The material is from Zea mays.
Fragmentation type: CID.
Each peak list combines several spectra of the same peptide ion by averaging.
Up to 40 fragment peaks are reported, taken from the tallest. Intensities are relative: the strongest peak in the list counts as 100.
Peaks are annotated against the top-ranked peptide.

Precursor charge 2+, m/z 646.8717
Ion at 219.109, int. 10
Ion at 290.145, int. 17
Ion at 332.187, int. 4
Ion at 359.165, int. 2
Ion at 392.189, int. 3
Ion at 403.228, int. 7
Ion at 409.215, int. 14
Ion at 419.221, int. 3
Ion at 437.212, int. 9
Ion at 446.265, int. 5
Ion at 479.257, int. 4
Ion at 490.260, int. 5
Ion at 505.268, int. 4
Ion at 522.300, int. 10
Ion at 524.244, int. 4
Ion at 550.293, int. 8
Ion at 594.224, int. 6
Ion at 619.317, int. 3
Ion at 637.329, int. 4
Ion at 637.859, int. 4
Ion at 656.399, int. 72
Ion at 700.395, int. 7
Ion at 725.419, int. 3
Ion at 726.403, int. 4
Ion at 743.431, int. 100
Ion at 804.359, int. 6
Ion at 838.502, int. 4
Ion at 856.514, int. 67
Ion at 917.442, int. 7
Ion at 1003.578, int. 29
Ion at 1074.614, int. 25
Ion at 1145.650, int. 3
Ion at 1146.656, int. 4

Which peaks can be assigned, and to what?
  446.265 y4
  656.399 y6
  743.431 y7
  856.514 y8
  1003.578 y9
  1074.614 y10
  1145.650 y11
  219.109 b2
  290.145 b3
  437.212 b4
  550.293 b5
  637.329 b6
  725.419 y7-H2O
  726.403 y7-NH3
  838.502 y8-H2O
  619.317 b6-H2O
  409.215 a4
  522.300 a5
  637.859 parent-H2O++
  332.187 int. AFL
  403.228 int. AAFL
  419.221 int. AFLS
  1146.656 y11 M+1

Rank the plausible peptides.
{"FAAFLSPLTLGR": "99%"}

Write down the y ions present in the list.
y4, y6, y7, y8, y9, y10 and y11.

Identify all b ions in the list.
b2, b3, b4, b5 and b6.

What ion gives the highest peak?
The identity of the m/z 743.431 peak is y7: the last 7 residues (SPLTLGR), charge 1+.

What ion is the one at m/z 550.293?
mz=550.293; ion=b5; description=the first 5 residues (FAAFL), charge 1+